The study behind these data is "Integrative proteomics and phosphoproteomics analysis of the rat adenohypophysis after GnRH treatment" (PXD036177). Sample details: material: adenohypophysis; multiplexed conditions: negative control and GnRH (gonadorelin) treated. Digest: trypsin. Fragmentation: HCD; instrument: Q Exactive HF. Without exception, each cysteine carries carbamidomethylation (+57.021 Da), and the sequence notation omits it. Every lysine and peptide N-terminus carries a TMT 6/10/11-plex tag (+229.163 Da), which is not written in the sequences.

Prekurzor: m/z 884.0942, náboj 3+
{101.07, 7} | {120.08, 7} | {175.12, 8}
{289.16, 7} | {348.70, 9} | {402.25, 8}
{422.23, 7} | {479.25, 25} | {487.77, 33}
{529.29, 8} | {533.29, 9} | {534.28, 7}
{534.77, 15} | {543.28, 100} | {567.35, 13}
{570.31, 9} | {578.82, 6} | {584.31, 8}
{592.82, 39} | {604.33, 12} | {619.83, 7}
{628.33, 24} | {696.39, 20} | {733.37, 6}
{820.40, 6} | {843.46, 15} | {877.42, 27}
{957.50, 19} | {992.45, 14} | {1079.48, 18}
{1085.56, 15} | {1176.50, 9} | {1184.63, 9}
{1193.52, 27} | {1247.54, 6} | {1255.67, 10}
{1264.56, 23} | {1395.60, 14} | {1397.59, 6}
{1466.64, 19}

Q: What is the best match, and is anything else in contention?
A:
- HTVEFNQVAMANSDGSEAMLNR	0.99

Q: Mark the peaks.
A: Imm-Q (101.07), Imm-F (120.08), y1 (175.12), y2 (289.16), b4++ (348.70), y3 (402.25), b5++ (422.23), b6++ (479.25), y4 (533.29), b7-H2O++ (534.28), b7-NH3++ (534.77), b7++ (543.28), b3 (567.35), b8-NH3++ (584.31), b8++ (592.82), y5 (604.33), b9-NH3++ (619.83), b9++ (628.33), b4 (696.39), y6 (733.37), y7 (820.40), b5 (843.46), y8 (877.42), b6 (957.50), y9 (992.45), y10 (1079.48), b7 (1085.56), y11-NH3 (1176.50), b8 (1184.63), y11 (1193.52), y12-NH3 (1247.54), b9 (1255.67), y12 (1264.56), y13 (1395.60), y14 (1466.64)

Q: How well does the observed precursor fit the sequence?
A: Since the calculated m/z is 884.0899, the error works out to +4.9 ppm.

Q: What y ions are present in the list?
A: y1, y2, y3, y4, y5, y6, y7, y8, y9, y10, y11, y12, y13 and y14.

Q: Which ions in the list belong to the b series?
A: b3, b4, b5, b6, b7, b8 and b9.

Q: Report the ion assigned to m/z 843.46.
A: Peak m/z 843.46 -> b5: the first 5 residues (HTVEF), charge 1+.